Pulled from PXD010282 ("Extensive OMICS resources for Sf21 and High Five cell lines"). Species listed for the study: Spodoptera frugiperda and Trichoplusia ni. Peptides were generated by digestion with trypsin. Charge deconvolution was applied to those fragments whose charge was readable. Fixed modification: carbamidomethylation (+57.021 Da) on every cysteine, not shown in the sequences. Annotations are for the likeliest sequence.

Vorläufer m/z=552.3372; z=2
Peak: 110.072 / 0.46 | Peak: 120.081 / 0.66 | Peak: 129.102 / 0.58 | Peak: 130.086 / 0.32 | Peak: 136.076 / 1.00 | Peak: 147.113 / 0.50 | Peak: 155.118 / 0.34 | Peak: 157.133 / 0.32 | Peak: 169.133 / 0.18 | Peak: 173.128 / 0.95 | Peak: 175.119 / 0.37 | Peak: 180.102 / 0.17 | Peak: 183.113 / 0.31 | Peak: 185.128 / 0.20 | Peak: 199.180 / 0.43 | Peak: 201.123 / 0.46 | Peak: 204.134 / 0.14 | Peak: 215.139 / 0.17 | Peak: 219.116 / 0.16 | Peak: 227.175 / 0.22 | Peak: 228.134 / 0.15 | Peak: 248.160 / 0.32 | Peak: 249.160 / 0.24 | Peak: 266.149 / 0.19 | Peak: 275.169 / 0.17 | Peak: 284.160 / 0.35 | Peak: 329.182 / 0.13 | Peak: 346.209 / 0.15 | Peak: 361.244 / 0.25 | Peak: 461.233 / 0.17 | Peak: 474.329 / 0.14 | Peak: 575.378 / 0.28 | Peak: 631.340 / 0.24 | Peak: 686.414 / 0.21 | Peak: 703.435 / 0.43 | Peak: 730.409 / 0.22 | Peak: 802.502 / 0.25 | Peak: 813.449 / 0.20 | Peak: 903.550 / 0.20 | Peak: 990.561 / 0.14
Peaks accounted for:
* 173.128 = a2+
* 129.102 = y1-H2O+
* 147.113 = y1+
* 201.123 = b2+
* 703.435 = y6+
* 199.180 = internal LL-CO
* 284.160 = b3-H2O+
* 248.160 = y2+
* 130.086 = y1-NH3+
* 183.113 = b2-H2O+
* 575.378 = y5+
* 361.244 = y3+
* 802.502 = y7+
* 227.175 = internal LL
* 686.414 = y6-NH3+
* 903.550 = y8+
* 215.139 = internal TL
* 228.134 = internal VQ
* 474.329 = y4+
* 329.182 = internal TVQ
Likeliest peptide: LSTVQTLLTK 99%
Calculated mass: 1102.6598 Da | Mass error: +0.1 ppm | Backbone bonds with an ion: 8 of 9 | Residues the ladder does not order: L1-S2